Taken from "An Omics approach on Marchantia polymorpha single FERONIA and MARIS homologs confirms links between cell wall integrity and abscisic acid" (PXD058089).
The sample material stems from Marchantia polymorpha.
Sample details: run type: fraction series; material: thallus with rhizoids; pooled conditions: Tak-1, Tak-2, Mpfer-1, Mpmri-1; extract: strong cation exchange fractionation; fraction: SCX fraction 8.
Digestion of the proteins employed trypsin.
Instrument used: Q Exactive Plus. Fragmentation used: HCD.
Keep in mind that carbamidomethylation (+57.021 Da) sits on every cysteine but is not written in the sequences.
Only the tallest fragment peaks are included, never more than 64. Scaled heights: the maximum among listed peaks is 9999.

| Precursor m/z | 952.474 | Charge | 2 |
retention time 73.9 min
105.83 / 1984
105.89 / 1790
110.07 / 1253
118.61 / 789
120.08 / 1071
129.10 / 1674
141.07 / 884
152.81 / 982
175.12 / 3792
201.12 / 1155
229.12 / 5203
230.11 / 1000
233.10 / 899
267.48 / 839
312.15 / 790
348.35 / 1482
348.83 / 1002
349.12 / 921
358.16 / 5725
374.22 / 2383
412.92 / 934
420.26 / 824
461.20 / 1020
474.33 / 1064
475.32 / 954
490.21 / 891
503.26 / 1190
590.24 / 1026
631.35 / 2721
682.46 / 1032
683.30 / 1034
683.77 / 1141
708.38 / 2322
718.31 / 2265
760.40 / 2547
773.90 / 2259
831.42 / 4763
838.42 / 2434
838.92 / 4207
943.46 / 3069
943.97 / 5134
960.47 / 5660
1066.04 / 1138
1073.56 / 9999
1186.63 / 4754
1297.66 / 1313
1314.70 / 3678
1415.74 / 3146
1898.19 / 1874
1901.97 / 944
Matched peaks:
175.12  y1
201.12  a2
229.12  b2
230.11  int. TQ
358.16  b3
374.22  y3
503.26  y4
590.24  b5
631.35  y5
708.38  y12^2
718.31  b6
760.40  y6
773.90  y13^2
831.42  y7
838.42  y14^2
838.92  y14^2 M+1
943.46  parent-18^2
943.97  parent-17^2
960.47  y8
1073.56  y9
1186.63  y10
1297.66  y11-17
1314.70  y11
1415.74  y12
Proposed sequence: VEEMTQILEAEKEAQR
Assignment confidence: very high
Modifications: none
Molecular formula: C79H134N22O30S
Matched intensity: 74%
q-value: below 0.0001
Order taken from the database: V1-E2, A14-Q15